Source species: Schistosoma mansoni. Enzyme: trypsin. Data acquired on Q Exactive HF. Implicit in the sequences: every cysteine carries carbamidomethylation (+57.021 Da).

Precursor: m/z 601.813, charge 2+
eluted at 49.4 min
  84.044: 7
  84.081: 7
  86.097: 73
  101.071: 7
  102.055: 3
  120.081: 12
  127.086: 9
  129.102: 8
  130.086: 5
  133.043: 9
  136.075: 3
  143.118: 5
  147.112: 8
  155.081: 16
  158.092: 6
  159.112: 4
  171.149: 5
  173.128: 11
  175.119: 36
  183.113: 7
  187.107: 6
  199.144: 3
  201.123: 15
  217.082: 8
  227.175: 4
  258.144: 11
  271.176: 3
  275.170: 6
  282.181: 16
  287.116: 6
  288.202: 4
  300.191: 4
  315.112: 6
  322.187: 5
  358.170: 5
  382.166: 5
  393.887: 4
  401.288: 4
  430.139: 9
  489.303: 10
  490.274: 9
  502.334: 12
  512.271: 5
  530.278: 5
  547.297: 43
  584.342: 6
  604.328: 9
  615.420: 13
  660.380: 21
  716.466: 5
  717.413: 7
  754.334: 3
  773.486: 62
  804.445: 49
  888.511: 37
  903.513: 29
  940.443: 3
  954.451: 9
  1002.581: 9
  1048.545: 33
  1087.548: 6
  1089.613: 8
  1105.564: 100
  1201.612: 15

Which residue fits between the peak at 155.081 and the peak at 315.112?
Delta = 160.031; match: cysteine (C) with carbamidomethylation (residue mass 160.031).

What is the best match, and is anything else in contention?
PGCDGTLTLLR (firm)

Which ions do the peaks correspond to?
175.119 y1 | 288.202 y2 | 401.288 y3 | 502.334 y4 | 615.420 y5 | 716.466 y6 | 773.486 y7 | 888.511 y8 | 1048.545 y9 | 1105.564 y10 | 155.081 b2 | 315.112 b3 | 430.139 b4 | 158.092 y1-NH3 | 271.176 y2-NH3 | 1087.548 y10-H2O | 127.086 a2 | 287.116 a3 | 227.175 internal LL | 86.097 L/I immonium | 133.043 C(cam) immonium